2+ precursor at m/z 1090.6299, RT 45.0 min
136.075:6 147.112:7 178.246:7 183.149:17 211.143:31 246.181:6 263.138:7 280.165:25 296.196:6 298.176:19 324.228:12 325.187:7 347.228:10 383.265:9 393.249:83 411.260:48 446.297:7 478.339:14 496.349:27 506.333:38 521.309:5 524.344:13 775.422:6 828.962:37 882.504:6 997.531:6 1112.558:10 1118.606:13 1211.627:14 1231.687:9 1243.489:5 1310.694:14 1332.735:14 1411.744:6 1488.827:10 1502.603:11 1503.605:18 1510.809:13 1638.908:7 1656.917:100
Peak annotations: {"147.112": "y1", "246.181": "y2", "347.228": "y3", "446.297": "y4", "775.422": "y7", "1118.606": "y10", "1231.687": "y11", "1332.735": "y12", "1488.827": "y14", "1656.917": "y16", "828.962": "y16++", "211.143": "b2", "324.228": "b3", "411.260": "b4", "524.344": "b5", "1638.908": "y16-H2O", "393.249": "b4-H2O", "506.333": "b5-H2O", "183.149": "a2", "383.265": "a4", "496.349": "a5", "280.165": "internal PIS-H2O", "298.176": "internal PIS", "325.187": "internal PAGV"}
Putative peptide: LPISIPAGVTISQKDDVVTVK
Probability correct: 0.99
Modified residues: none; Share of listed intensity explained: 79%; Backbone bonds with an ion: 13 of 20; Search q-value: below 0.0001; Protein match: Large ribosomal subunit protein uL6 (rplF, A0A0S3UJB1); Location: 7-27; Taxon: Prevotella intermedia

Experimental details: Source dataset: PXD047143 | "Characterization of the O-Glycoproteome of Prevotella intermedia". This sample is of Prevotella intermedia ATCC 25611 = DSM 20706 origin. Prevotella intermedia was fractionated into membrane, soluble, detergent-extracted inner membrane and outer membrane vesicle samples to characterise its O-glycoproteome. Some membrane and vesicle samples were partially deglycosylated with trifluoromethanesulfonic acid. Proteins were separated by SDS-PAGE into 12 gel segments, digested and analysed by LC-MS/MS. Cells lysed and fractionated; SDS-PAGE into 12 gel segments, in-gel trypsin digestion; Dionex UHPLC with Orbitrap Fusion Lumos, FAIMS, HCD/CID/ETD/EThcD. Sample conditions: strain: ATCC 25611. Protein cleavage by trypsin. Instrument used: Orbitrap Fusion Lumos.